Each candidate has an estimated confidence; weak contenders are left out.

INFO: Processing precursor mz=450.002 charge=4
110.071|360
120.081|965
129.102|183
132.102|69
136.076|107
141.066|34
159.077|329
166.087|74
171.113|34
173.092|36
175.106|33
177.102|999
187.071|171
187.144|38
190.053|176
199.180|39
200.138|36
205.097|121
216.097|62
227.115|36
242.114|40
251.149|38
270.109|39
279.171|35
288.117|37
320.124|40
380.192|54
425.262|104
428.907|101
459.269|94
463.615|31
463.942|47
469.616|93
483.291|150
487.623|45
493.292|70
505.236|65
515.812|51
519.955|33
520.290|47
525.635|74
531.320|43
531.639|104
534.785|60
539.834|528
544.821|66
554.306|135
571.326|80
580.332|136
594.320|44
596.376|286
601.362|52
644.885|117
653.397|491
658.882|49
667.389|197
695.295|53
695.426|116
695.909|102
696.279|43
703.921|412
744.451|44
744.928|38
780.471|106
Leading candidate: GFDATNILNKLRARHA
Estimated confidence: 0.99
PTMs: none | Monoisotopic mass: 1795.9805 Da | Share of listed intensity explained: 65% | Cleavages seen: 9 of 15 | Protein's organism: Homo sapiens | Measured neutral mass: 1795.979 Da | Stretches of unproven order: G1-F2, N9-L11, R12-R14, H15-A16
What each peak is: Imm-H at 110.071; Imm-F at 120.081; int(DA-CO) at 159.077; int(AT) at 173.092; a(2) at 177.102; int(DA) at 187.071; b(2) at 205.097; int(TN) at 216.097; y(2) at 227.115; int(DAT-H2O) at 270.109; int(DAT) at 288.117; b(3) at 320.124; y(12)^3 at 469.616; y(8)^2 at 483.291; y(13)^3 at 493.292; y(9)-NH3^2 at 531.320; y(14)^3 at 531.639; y(9)^2 at 539.834; b(11)^2 at 594.320; y(10)^2 at 596.376; y(11)-NH3^2 at 644.885; y(11)^2 at 653.397; y(12)^2 at 703.921

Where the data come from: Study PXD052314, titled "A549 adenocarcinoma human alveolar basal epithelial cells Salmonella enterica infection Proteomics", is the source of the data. The study's record names Escherichia coli and Homo sapiens. Experimental condition: strain: A549; material: cells. The peptides under study were measured in the absence of a protease digestion step. Mass spectrometer: Orbitrap Exploris 480. Fragmentation method: HCD.